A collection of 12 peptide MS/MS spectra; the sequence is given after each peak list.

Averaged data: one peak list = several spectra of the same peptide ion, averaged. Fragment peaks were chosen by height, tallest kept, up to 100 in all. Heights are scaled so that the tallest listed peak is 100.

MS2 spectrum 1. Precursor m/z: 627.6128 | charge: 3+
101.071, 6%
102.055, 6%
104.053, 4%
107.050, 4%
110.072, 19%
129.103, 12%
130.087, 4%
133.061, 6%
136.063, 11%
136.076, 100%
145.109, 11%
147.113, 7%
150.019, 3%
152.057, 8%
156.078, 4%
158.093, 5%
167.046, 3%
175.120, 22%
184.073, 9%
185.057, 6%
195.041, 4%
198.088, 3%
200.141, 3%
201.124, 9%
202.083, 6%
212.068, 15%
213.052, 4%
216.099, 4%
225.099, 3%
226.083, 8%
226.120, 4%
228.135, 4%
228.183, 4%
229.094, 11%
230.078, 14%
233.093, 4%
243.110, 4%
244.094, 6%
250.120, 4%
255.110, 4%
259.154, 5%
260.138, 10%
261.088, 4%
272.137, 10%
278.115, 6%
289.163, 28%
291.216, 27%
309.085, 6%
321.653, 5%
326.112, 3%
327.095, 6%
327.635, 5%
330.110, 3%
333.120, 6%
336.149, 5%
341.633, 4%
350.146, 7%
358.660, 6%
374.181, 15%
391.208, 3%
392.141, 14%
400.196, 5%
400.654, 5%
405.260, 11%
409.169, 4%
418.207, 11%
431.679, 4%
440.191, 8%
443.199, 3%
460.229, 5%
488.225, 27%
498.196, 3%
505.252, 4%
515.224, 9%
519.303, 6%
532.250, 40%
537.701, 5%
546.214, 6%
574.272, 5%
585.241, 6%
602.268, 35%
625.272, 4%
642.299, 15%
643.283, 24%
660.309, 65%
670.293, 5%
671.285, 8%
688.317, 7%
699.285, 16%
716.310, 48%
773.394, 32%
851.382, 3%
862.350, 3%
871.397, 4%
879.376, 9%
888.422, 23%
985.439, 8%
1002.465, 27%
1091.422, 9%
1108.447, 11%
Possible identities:
- [+144.1021]-DNNNNYNDIQNENR (prob. 99%)
Cleavages seen: 13 of 13
Order not shown by the fragments: none
Ions assigned: 136.076 Imm-Y | 660.309 y5 | 716.310 b5 | 532.250 y4 | 602.268 b4 | 773.394 y6 | 289.163 y2 | 488.225 b3 | 1002.465 y8 | 643.283 y5-NH3 | 888.422 y7 | 175.120 y1 | 699.285 b5-NH3 | 642.299 y5-H2O | 374.181 b2 | 230.078 ND internal | 229.094 NN internal | 1108.447 b8 | 145.109 cleaved tag | 418.207 y3 | 272.137 y2-NH3 | 260.138 b1 | 879.376 b6 | 1091.422 b8-NH3 | 515.224 y4-NH3 | 226.083 NE-H2O internal | 985.439 y8-NH3 | 688.317 a5 | 102.055 Imm-E | 101.071 Imm-Q | 244.094 NE internal | 278.115 NY internal | 585.241 b4-NH3 | 202.083 ND-CO internal | 158.093 y1-NH3 | 321.653 y5-H2O²⁺ | 574.272 a4 | 460.229 a3 | 400.196 y3-H2O | 250.120 NY-CO internal | 243.110 QN internal | 871.397 y7-NH3 | 216.099 NE-CO internal | 862.350 b6-NH3 | 851.382 a6

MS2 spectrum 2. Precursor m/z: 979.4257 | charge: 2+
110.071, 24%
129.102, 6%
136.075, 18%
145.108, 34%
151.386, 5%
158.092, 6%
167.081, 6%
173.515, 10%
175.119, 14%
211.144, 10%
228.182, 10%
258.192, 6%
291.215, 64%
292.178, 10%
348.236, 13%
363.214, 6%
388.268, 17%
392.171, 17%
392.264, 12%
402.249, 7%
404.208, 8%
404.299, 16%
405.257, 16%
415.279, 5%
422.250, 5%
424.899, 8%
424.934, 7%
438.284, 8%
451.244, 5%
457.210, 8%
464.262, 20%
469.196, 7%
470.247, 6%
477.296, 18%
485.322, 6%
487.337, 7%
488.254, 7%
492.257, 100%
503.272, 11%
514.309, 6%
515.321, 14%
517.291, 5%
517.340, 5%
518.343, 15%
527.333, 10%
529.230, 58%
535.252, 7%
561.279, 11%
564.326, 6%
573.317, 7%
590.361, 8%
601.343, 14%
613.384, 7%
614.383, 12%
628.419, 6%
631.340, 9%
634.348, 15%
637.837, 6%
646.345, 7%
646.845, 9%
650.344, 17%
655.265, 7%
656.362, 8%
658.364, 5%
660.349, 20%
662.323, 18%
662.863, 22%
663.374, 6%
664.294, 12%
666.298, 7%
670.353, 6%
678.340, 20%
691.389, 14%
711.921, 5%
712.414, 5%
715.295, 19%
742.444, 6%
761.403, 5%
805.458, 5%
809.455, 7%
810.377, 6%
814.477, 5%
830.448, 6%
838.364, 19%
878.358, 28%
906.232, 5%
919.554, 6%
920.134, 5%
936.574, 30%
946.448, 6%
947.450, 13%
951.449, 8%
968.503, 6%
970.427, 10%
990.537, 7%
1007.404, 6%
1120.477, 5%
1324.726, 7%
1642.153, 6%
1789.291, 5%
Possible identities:
- [+144.1021]-FAEWC[+57.0215]LEYGEHGC[+57.0215]R (prob. 99%)
Cleavages seen: 11 of 13
Order not shown by the fragments: G9-E10, G12-C13
Ions assigned: 492.257 b3 | 529.230 y4 | 145.108 cleaved tag | 878.358 y7 | 110.071 Imm-H | 464.262 a3 | 678.340 b4 | 715.295 y6 | 838.364 b5 | 136.075 Imm-Y | 392.171 y3 | 650.344 a4 | 175.119 y1 | 970.427 prec-H2O²⁺ | 292.178 b1 | 951.449 b6 | 363.214 b2 | 1007.404 y8 | 810.377 a5 | 158.092 y1-NH3 | 1120.477 y9

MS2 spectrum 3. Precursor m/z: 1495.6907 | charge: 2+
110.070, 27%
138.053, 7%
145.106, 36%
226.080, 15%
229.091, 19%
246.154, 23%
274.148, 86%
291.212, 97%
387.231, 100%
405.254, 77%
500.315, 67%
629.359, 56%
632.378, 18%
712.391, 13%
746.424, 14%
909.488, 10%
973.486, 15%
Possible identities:
- [+144.1021]-EIIETNEQNYDTQDDEYNNLNK[+144.1021] (prob. 90%)
Cleavages seen: 10 of 21
Order not shown by the fragments: T5-E7, Q8-E16, N19-L20
Ions assigned: 387.231 b2 | 291.212 y1 | 274.148 b1 | 405.254 y2 | 500.315 b3 | 629.359 b4 | 145.106 cleaved tag | 246.154 a1 | 229.091 NN internal | 632.378 y4 | 973.486 b7 | 746.424 y5 | 712.391 b5-H2O | 909.488 y6

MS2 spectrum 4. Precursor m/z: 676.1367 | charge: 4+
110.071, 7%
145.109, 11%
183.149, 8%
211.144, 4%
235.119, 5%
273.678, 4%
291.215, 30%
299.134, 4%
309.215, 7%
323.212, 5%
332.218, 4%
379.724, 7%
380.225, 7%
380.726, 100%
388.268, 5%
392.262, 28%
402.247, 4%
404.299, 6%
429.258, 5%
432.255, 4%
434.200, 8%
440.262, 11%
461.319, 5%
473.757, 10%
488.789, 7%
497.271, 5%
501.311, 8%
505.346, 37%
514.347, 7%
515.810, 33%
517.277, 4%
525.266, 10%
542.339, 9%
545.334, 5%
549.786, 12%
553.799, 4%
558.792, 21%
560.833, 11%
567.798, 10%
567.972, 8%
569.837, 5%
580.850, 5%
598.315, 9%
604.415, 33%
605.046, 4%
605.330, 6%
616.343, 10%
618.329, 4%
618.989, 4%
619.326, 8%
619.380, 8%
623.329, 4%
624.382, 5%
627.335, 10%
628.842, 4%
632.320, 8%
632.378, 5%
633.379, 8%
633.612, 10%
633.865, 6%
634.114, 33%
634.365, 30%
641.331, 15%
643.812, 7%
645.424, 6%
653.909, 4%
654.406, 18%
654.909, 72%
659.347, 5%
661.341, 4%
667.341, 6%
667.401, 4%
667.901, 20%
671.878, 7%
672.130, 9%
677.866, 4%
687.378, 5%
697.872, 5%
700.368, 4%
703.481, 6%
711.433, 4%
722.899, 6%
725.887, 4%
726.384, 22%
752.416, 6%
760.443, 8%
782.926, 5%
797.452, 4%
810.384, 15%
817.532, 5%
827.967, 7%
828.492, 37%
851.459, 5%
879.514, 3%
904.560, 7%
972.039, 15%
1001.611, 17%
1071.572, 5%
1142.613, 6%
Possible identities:
- [+144.1021]-EK[+144.1021]VNGESTFIGIHPSNVVLTK[+144.1021] (prob. 99%)
Cleavages seen: 14 of 20
Order not shown by the fragments: E1-K2, G5-F9, I10-G11
Ions assigned: 505.346 y3 | 604.415 y4 | 291.215 y1 | 392.262 y2 | 558.792 b8-NH3²⁺ | 1001.611 y8 | 972.039 y17²⁺ | 145.109 cleaved tag | 560.833 y9-H2O²⁺ | 672.130 prec-NH3⁴⁺ isotope | 632.320 b9-NH3²⁺ | 501.311 y8²⁺ | 110.071 Imm-H | 671.878 prec-NH3⁴⁺ | 904.560 y7 | 703.481 y5 | 645.424 b3 | 817.532 y6 | 569.837 y9²⁺ | 497.271 PSNVV internal | 323.212 b3²⁺ | 299.134 PSN internal | 273.678 b2²⁺ | 711.433 y12²⁺ | 725.887 b11²⁺

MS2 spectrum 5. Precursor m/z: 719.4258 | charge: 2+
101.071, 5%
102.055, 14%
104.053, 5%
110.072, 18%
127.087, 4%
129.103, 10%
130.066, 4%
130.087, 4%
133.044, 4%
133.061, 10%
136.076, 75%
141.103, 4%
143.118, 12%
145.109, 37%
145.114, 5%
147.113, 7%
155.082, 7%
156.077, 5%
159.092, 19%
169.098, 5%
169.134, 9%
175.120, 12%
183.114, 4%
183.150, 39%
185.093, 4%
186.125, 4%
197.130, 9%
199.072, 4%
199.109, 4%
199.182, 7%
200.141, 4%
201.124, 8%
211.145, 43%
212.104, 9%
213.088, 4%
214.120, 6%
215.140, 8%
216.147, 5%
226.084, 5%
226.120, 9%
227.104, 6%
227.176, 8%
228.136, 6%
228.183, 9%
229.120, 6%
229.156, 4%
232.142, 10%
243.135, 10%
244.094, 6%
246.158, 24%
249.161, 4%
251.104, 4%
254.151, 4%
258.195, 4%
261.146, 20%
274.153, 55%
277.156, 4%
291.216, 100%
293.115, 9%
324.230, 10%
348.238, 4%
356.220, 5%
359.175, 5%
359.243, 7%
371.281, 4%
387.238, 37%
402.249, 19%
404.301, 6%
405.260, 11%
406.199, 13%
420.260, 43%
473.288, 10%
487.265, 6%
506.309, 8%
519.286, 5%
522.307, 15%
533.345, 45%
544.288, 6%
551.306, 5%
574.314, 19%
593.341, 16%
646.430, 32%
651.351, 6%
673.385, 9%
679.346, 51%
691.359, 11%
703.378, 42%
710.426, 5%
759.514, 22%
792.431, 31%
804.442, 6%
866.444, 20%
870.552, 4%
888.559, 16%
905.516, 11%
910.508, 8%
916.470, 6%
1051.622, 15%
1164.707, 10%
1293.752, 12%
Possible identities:
- [+144.1021]-ELYELLLEK[+144.1021] (prob. 99%)
Cleavages seen: 8 of 8
Order not shown by the fragments: none
Ions assigned: 291.216 y1 | 136.076 Imm-Y | 274.153 b1 | 679.346 b4 | 533.345 y3 | 420.260 y2 | 387.238 b2 | 145.109 cleaved tag | 646.430 y4 | 792.431 b5 | 246.158 a1 | 759.514 y5 | 402.249 y2-H2O | 888.559 y6 | 1051.622 y7 | 522.307 a3 | 102.055 Imm-E | 406.199 LYE internal | 905.516 b6 | 243.135 EL internal | 1164.707 y8 | 293.115 YE internal | 227.176 LL internal | 215.140 EL-CO internal | 359.243 a2 | 199.182 LL-CO internal | 651.351 a4 | 710.426 prec-H2O²⁺ | 519.286 LYEL internal | 356.220 ELL internal | 870.552 y6-H2O | 277.156 LY internal | 249.161 LY-CO internal

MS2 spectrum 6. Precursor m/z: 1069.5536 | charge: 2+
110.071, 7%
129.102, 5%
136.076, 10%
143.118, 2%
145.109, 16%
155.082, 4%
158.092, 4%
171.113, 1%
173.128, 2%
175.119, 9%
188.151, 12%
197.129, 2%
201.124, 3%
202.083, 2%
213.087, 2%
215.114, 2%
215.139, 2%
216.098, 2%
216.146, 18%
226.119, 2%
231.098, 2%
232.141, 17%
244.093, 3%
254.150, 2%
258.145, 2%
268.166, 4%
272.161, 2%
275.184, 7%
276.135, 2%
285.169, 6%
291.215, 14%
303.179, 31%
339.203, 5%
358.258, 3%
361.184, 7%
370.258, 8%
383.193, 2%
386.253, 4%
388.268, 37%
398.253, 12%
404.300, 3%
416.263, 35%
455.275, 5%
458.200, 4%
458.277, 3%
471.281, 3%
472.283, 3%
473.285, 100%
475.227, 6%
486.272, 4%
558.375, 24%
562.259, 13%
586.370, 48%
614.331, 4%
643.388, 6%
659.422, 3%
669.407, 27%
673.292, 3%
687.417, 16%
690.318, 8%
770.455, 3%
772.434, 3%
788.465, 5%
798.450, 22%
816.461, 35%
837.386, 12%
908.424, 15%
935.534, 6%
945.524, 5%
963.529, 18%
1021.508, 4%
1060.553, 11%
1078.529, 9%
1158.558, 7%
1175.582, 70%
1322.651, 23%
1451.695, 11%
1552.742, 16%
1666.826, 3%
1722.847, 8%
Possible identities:
- [+144.1021]-ASLGLTEFPGLAFQSNEGR (prob. 99%)
Cleavages seen: 18 of 18
Order not shown by the fragments: none
Ions assigned: 473.285 b4 | 1175.582 y11 | 586.370 b5 | 388.268 a3 | 416.263 b3 | 816.461 b7 | 303.179 b2 | 669.407 b6-H2O | 558.375 a5 | 1322.651 y12 | 798.450 b7-H2O | 216.146 b1 | 963.529 b8 | 232.141 y2 | 687.417 b6 | 1552.742 y14 | 145.109 cleaved tag | 908.424 y8 | 562.259 y5 | 837.386 y7 | 398.253 b3-H2O | 188.151 a1 | 1451.695 y13 | 175.119 y1 | 1078.529 y10 | 690.318 y6 | 1722.847 y16 | 361.184 y3 | 1158.558 y11-NH3 | 275.184 a2 | 285.169 b2-H2O | 935.534 a8 | 475.227 y4 | 455.275 b4-H2O | 945.524 b8-H2O | 788.465 a7 | 339.203 PGLA internal | 268.166 PGL internal | 155.082 PG internal | 458.200 y4-NH3 | 158.092 y1-NH3 | 1021.508 y9 | 614.331 PGLAFQ internal | 486.272 PGLAF internal | 673.292 y6-NH3 | 659.422 a6 | 244.093 NE internal | 201.124 SL internal | 215.139 LT internal | 231.098 TE internal | 143.118 LG-CO internal | 216.098 QS internal | 213.087 TE-H2O internal | 276.135 FQ internal | 197.129 LT-H2O internal | 272.161 GLT internal | 215.114 y2-NH3 | 258.145 SLG internal | 254.150 GLT-H2O internal | 173.128 SL-CO internal | 202.083 SN internal | 171.113 LG internal

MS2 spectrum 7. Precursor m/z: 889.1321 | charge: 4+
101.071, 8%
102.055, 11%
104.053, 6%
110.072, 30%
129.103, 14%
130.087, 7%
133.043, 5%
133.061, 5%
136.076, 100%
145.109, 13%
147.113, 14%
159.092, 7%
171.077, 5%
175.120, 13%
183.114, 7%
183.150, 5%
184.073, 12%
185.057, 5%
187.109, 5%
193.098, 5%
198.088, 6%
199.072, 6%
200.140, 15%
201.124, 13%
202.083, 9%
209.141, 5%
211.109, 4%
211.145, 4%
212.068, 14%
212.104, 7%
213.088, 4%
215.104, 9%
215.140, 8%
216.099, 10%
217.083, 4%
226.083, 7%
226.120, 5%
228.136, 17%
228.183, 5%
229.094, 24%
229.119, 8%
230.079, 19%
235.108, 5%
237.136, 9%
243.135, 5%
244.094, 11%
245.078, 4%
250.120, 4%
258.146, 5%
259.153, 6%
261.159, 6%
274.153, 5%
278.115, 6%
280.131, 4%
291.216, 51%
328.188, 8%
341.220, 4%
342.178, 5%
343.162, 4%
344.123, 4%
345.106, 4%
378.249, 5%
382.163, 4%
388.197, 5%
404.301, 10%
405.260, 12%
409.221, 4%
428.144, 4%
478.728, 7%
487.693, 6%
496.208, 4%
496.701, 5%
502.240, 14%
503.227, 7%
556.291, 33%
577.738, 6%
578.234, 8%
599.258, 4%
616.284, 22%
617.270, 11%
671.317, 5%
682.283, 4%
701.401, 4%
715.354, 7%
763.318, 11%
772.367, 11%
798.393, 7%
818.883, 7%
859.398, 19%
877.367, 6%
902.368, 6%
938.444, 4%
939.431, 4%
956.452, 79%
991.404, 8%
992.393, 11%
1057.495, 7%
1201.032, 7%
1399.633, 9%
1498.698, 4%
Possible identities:
- [+144.1021]-ENNNM[+15.9949]NNYGYDDNTVHVNNNTPSTDFFSR (prob. 99%)
Cleavages seen: 17 of 28
Order not shown by the fragments: Y8-H16, F27-S28
Ions assigned: 136.076 Imm-Y | 956.452 y8 | 556.291 y4 | 110.072 Imm-H | 229.094 NN internal | 616.284 b4 | 859.398 y7 | 230.079 DN internal | 502.240 b3 | 201.124 TV internal | 145.109 cleaved tag | 175.120 y1 | 763.318 b5 | 102.055 Imm-E | 772.367 y6 | 216.099 NT internal | 1399.633 y12 | 202.083 DN-CO internal | 237.136 VH internal | 991.404 b7 | 183.114 TV-H2O internal | 1057.495 y9 | 478.728 y8²⁺ | 104.053 Imm-M | 199.072 TD-H2O internal | 278.115 NY internal | 198.088 NT-H2O internal | 877.367 b6 | 235.108 FS internal | 209.141 VH-CO internal | 274.153 b1 | 388.197 b2 | 671.317 y5 | 409.221 y3 | 1498.698 y13 | 250.120 NY-CO internal | 938.444 y8-H2O | 217.083 TD internal | 599.258 b4-NH3 | 939.431 y8-NH3 | 345.106 DDN internal

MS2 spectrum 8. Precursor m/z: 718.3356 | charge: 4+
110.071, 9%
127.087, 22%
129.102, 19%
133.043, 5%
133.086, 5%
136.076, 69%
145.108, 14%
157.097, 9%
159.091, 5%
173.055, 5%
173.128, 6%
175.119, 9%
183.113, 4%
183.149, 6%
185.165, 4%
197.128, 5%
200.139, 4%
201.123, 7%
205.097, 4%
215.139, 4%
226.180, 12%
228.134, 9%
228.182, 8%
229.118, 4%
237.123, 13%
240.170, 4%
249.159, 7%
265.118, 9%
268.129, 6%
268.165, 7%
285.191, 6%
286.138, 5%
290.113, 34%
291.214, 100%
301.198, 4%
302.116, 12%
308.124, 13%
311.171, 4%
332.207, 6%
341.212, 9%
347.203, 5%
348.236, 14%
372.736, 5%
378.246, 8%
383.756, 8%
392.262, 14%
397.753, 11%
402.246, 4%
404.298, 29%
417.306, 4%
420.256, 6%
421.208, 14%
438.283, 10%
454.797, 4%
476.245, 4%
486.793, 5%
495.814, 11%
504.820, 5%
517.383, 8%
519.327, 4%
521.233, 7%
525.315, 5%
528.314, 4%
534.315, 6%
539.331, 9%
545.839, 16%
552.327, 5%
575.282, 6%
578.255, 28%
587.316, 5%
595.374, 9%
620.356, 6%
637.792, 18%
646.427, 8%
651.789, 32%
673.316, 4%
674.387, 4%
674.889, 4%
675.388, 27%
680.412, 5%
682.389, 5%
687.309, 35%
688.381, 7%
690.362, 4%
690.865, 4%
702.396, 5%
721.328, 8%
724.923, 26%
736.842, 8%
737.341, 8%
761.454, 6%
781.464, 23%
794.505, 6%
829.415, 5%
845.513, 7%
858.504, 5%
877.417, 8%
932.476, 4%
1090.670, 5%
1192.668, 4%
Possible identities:
- [+144.1021]-DVLDHSDDNFAVVFGAM[+15.9949]GVNMETAR (prob. 90%)
Cleavages seen: 11 of 24
Order not shown by the fragments: D1-D4, H5-D8, V13-M17, G18-V19, N20-M21, T23-A24
Ions assigned: 687.309 b11²⁺ | 651.789 b10²⁺ | 578.255 b9²⁺ | 145.108 cleaved tag | 175.119 y1 | 110.071 Imm-H | 877.417 y8 | 737.341 b12²⁺ isotope | 721.328 y6 | 736.842 b12²⁺ | 521.233 b8²⁺ | 587.316 b4 | 347.203 y3 | 476.245 y4

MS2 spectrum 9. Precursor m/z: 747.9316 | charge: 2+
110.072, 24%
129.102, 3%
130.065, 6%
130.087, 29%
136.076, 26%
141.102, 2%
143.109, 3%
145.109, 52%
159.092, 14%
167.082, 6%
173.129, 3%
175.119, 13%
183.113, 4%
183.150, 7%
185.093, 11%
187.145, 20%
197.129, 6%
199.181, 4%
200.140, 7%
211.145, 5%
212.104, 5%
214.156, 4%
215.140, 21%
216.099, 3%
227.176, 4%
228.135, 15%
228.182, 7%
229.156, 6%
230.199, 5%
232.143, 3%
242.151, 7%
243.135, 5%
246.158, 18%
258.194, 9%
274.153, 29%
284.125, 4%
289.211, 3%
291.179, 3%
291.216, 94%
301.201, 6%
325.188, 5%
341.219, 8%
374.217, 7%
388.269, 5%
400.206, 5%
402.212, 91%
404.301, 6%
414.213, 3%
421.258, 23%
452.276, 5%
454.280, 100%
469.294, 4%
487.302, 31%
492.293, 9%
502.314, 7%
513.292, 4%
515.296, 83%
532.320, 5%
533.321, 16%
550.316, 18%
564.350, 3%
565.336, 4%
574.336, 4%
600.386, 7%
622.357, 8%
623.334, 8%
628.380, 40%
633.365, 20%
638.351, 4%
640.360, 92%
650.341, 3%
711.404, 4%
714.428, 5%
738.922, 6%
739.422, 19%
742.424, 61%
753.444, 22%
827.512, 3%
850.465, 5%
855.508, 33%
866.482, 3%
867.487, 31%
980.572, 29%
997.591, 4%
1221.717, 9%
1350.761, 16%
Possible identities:
- [+144.1021]-EQILNIWYK[+144.1021] (prob. 99%)
Cleavages seen: 8 of 8
Order not shown by the fragments: none
Ions assigned: 454.280 y2 | 291.216 y1 | 640.360 y3 | 402.212 b2 | 515.296 b3 | 742.424 b5 | 145.109 cleaved tag | 628.380 b4 | 855.508 b6 | 867.487 y5 | 487.302 a3 | 274.153 b1 | 980.572 y6 | 136.076 Imm-Y | 753.444 y4 | 739.422 prec-NH3²⁺ | 246.158 a1 | 228.135 LN internal | 159.092 Imm-W | 1221.717 y8 | 341.219 ILN internal | 623.334 y3-NH3 | 622.357 y3-H2O | 242.151 QI internal | 200.140 LN-CO internal | 374.217 a2 | 600.386 a4 | 738.922 prec-H2O²⁺ | 714.428 a5 | 850.465 y5-NH3 | 214.156 QI-CO internal | 199.181 IL-CO internal | 227.176 IL internal | 414.213 NIW internal | 827.512 a6

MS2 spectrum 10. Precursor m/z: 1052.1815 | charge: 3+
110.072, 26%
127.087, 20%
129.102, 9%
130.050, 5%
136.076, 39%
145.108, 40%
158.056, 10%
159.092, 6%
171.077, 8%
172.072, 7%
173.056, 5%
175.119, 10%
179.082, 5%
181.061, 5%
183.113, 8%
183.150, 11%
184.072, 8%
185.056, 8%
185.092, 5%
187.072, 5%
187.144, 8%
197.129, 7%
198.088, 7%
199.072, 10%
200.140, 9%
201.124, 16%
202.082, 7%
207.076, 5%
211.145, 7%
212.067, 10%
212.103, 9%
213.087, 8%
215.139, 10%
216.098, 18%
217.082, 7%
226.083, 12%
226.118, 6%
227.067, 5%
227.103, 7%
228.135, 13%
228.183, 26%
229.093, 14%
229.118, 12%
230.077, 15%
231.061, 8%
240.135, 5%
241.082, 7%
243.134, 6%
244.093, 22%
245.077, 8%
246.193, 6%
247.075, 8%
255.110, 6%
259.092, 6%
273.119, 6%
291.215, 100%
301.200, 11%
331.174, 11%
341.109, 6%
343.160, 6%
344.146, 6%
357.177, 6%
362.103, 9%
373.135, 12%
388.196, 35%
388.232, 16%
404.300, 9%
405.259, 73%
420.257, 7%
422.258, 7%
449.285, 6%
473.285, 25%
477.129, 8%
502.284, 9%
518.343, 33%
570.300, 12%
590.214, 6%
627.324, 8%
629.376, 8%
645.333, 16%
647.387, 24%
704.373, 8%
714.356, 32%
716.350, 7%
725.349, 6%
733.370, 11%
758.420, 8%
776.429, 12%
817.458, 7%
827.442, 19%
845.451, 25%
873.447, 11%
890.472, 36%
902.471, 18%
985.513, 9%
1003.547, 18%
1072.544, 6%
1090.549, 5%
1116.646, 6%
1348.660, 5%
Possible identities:
- [+144.1021]-GEGISGSLGTSSGNTLDDMDLINEEINK[+144.1021] (prob. 99%)
Cleavages seen: 15 of 27
Source protein: Plasmepsin X (PMX, Q8IAS0)
Order not shown by the fragments: G1-E2, I4-G6, S7-L8, T10-S11, S12-N14, T15-D20
Ions assigned: 291.215 y1 | 405.259 y2 | 145.108 cleaved tag | 890.472 y6 | 388.196 b3 | 518.343 y3 | 714.356 b7-H2O | 845.451 b8 | 647.387 y4 | 244.093 NE internal | 827.442 b8-H2O | 902.471 b9 | 216.098 NT internal | 645.333 b6 | 388.232 y2-NH3 | 201.124 IS internal | 228.135 IN internal | 226.083 NE-H2O internal | 776.429 y5 | 229.118 LD internal | 373.135 NEE internal | 570.300 b5-H2O | 331.174 b2 | 873.447 y6-NH3 | 215.139 TL internal | 362.103 DDM internal | 985.513 b10-H2O | 502.284 y7²⁺ | 200.140 IN-CO internal | 231.061 DD internal | 758.420 y5-H2O | 477.129 DDMD internal | 183.113 IS-H2O internal | 187.144 TL-CO internal | 247.075 DM internal | 627.324 b6-H2O | 629.376 y4-H2O | 198.088 NT-H2O internal | 817.458 a8 | 172.072 GN internal | 241.082 EE-H2O internal | 197.129 TL-H2O internal | 344.146 LDD internal | 255.110 GNT-H2O internal | 243.134 EI internal | 259.092 EE internal | 357.177 INE internal | 273.119 GNT internal | 1116.646 y8 | 1072.544 b11-H2O | 1348.660 b14 | 1090.549 b11 | 187.072 EG internal

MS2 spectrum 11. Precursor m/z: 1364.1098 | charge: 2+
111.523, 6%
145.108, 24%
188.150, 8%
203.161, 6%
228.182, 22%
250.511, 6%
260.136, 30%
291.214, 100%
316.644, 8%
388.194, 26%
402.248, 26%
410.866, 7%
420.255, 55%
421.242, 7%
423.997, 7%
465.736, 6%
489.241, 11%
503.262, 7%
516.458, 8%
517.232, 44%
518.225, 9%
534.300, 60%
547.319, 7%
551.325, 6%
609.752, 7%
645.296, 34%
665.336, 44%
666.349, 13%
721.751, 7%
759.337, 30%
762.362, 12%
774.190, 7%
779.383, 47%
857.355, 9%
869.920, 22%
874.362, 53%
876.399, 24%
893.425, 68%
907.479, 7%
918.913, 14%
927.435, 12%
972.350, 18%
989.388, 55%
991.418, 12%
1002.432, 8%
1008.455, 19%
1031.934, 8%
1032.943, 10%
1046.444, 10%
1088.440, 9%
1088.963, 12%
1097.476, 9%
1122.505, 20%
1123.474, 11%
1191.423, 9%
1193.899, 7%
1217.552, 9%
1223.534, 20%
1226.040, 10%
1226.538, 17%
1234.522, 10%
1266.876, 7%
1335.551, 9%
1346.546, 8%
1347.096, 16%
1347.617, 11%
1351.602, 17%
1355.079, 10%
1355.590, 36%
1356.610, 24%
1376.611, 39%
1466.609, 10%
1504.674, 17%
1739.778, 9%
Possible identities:
- [+144.1021]-DQEQNDDK[+144.1021]DQTNDNNMNEK[+144.1021] (prob. 99%)
Cleavages seen: 18 of 18
Order not shown by the fragments: none
Ions assigned: 291.214 y1 | 893.425 y6 | 534.300 y3 | 420.255 y2 | 989.388 b7 | 874.362 b6 | 779.383 y5 | 517.232 b3 | 665.336 y4 | 1376.611 b9 | 1355.590 prec-NH3²⁺ | 645.296 b4 | 260.136 b1 | 759.337 b5 | 402.248 y2-H2O | 388.194 b2 | 145.108 cleaved tag | 876.399 y6-NH3 | 869.920 y12²⁺ | 1122.505 y8 | 1223.534 y9 | 1008.455 y7 | 972.350 b7-NH3 | 1351.602 y10 | 1504.674 b10 | 1226.538 y18-NH3²⁺ isotope | 918.913 y13-NH3²⁺ | 666.349 y4 isotope | 991.418 y7-NH3 | 927.435 y13²⁺ | 1088.963 b16-NH3²⁺ | 762.362 y5-NH3 | 489.241 a3 | 1032.943 y15-H2O²⁺ | 1466.609 y11 | 1226.040 y18-NH3²⁺ | 1097.476 b16²⁺ | 1088.440 b16-H2O²⁺ | 1031.934 b15²⁺ | 503.262 DDK[+144.1021] internal

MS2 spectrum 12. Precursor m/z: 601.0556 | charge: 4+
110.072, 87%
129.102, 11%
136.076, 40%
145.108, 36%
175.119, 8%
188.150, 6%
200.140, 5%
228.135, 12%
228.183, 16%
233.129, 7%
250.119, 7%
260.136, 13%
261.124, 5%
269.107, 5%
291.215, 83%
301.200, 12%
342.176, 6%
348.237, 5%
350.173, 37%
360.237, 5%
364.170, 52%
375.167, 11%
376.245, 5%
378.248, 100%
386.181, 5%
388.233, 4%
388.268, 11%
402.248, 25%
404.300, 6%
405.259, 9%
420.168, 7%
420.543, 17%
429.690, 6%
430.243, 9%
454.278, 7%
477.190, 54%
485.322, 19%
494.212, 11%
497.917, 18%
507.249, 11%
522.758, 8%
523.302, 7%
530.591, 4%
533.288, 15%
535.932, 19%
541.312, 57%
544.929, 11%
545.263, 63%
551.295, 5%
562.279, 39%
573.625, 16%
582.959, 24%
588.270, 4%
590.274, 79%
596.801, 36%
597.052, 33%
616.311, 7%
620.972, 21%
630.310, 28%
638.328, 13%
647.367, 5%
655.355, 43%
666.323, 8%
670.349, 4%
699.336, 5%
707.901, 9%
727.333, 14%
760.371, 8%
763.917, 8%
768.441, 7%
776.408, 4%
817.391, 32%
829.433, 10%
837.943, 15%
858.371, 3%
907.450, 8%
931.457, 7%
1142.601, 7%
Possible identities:
- [+144.1021]-DC[+57.0215]GIHMEK[+144.1021]PYNLNYSK[+144.1021] (prob. 99%)
Cleavages seen: 14 of 15
Source protein: Plasmepsin V (PMV, Q8I6Z5)
Order not shown by the fragments: P9-Y10
Ions assigned: 378.248 y2 | 110.072 Imm-H | 291.215 y1 | 590.274 b4 | 545.263 b11³⁺ | 541.312 y3 | 477.190 b3 | 364.170 b5²⁺ | 655.355 y4 | 136.076 Imm-Y | 562.279 a4 | 145.108 cleaved tag | 596.801 prec-NH3⁴⁺ | 597.052 prec-NH3⁴⁺ isotope | 817.391 b11²⁺ | 630.310 b8²⁺ | 402.248 EK[+144.1021] internal | 582.959 b12³⁺ | 620.972 b13³⁺ | 420.543 b8³⁺ | 837.943 y11²⁺ | 533.288 MEK[+144.1021] internal | 727.333 b5 | 638.328 y4-NH3 | 260.136 b1 | 228.135 NL internal | 507.249 b10³⁺ | 375.167 PYN internal | 494.212 b7²⁺ | 829.433 y11-NH3²⁺ | 707.901 y9²⁺ | 760.371 b10²⁺ | 763.917 y10-NH3²⁺ | 1142.601 y8 | 233.129 PY-CO internal | 420.168 b2 | 768.441 y5 | 523.302 y3-H2O | 429.690 b6²⁺ | 342.176 NLN internal | 360.237 y2-H2O | 261.124 PY internal | 200.140 NL-CO internal | 269.107 HM internal | 699.336 a5 | 647.367 K[+144.1021]PYN internal | 670.349 HMEK[+144.1021] internal | 858.371 b6

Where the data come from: The sample was sourced from Plasmodium falciparum. The method of fragmentation was HCD.